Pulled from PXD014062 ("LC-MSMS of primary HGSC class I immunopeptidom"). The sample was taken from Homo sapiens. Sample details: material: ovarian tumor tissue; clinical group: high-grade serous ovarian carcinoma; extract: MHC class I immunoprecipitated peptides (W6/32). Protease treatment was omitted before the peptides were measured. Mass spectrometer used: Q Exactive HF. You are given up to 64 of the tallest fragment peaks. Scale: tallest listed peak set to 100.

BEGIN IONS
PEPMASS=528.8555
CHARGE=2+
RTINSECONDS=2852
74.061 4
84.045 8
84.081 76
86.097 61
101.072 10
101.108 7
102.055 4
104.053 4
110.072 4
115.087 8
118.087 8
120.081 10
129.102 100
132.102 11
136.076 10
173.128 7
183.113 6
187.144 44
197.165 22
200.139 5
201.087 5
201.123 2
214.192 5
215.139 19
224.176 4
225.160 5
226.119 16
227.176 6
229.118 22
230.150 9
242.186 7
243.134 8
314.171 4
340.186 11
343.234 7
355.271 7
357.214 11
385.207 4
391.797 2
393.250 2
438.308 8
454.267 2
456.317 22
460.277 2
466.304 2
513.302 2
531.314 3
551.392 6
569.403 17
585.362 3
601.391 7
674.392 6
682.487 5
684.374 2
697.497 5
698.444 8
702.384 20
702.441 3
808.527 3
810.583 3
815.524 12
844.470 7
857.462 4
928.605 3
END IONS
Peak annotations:
118.09 y1
601.39 y5
702.44 y6
815.52 y7
928.61 y8
242.19 b2
355.27 b3
456.32 b4
697.50 b6
810.58 b7
229.12 y2-H2O
224.18 b2-H2O
225.16 b2-NH3
438.31 b4-H2O
101.11 a1
214.19 a2
343.23 internal LTK
74.06 imm(T)
84.05 imm(E-H2O)
84.08 imm(K-NH3)
86.10 imm(L/I)
102.06 imm(E)
Best hit: KILTKLLEV, probable, 95%
Mods: none
Mass error: +1.0 ppm
Bond coverage: 7 of 8
Protein match: V-type proton ATPase subunit H (ATP6V1H, Q9UI12)
Protein positions: 392-400
Neutral mass: 1055.696 Da
Residues the ladder does not order: K5-L6